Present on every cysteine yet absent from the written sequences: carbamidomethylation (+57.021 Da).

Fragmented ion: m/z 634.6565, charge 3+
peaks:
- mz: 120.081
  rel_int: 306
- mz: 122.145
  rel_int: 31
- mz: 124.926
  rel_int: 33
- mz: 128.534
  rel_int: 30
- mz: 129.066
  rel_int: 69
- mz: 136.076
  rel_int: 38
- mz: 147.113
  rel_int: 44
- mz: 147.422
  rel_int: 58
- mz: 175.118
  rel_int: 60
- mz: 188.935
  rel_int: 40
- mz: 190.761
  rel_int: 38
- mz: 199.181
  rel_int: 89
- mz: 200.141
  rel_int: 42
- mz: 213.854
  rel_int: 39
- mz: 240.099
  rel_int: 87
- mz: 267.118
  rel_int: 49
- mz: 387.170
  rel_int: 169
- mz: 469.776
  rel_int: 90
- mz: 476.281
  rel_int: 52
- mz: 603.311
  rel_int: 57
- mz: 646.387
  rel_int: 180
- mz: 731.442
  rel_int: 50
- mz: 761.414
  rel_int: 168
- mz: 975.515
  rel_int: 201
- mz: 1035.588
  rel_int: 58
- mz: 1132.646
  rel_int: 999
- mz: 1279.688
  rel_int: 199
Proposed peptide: EQFAFM[Oxidation]PPHALTLLDR (0.90)
Modified residues: oxidation on M6; Formula: C87H132N22O24S; Monoisotopic mass: 1900.9506 Da; Mass error: -1.5 ppm; Intensity explained: 60%; Bond coverage: 5 of 15; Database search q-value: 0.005; Protein: Cyclin-dependent kinase 12 (LOC113492083, A0A7E5VA88); Protein's organism: Trichoplusia ni
Annotation: y10 = 1132.646, immonium F = 120.081, y11 = 1279.688, b3-H2O = 387.170, y8^2+ = 469.776, b2-H2O = 240.099, y1 = 175.118, y9 = 1035.588

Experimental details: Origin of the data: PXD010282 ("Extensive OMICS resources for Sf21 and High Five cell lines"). Species listed for the study: Spodoptera frugiperda and Trichoplusia ni. Sample conditions: strain: High Five; material: cells; extract: tryptic peptides, high pH reversed-phase prefractionated; method: MaxQuant Andromeda peak list, HCD FTMS. Digested with trypsin. Note that fragments of known charge are reported as if singly charged.